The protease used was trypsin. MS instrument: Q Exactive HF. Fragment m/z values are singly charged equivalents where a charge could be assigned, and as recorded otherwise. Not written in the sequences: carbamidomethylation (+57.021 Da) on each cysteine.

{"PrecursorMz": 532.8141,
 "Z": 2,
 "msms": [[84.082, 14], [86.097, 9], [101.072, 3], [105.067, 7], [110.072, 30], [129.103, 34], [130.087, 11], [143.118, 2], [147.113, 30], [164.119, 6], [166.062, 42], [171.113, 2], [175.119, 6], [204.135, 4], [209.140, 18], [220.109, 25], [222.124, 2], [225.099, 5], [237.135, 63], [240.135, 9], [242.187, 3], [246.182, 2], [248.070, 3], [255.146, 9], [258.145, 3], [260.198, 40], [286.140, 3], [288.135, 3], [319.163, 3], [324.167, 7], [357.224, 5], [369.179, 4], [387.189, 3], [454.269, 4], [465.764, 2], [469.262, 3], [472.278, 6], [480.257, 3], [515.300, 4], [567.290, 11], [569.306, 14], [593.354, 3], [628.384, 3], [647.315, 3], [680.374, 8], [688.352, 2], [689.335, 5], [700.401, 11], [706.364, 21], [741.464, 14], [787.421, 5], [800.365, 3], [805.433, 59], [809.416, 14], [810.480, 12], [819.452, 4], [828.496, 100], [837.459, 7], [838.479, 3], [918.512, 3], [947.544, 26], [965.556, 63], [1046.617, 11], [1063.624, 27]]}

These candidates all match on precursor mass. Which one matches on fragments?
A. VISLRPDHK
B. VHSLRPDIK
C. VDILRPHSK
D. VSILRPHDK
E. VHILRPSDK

B fits best. The b and y ion matches total 3 for A, 12 for B, 3 for C, 3 for D and 5 for E.

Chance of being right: 99%
Peak annotations:
| m/z | ion |
|---|---|
| 147.113 | y1 |
| 260.198 | y2 |
| 472.278 | y4 |
| 628.384 | y5 |
| 741.464 | y6 |
| 828.496 | y7 |
| 965.556 | y8 |
| 237.135 | b2 |
| 324.167 | b3 |
| 593.354 | b5 |
| 805.433 | b7 |
| 918.512 | b8 |
| 129.103 | y1-H2O |
| 130.087 | y1-NH3 |
| 242.187 | y2-H2O |
| 454.269 | y4-H2O |
| 810.480 | y7-H2O |
| 947.544 | y8-H2O |
| 787.421 | b7-H2O |
| 209.140 | a2 |
| 225.099 | int(HS) |
| 357.224 | int(SLR) |
| 84.082 | imm(K-NH3) |
| 86.097 | imm(L/I) |
| 110.072 | imm(H) |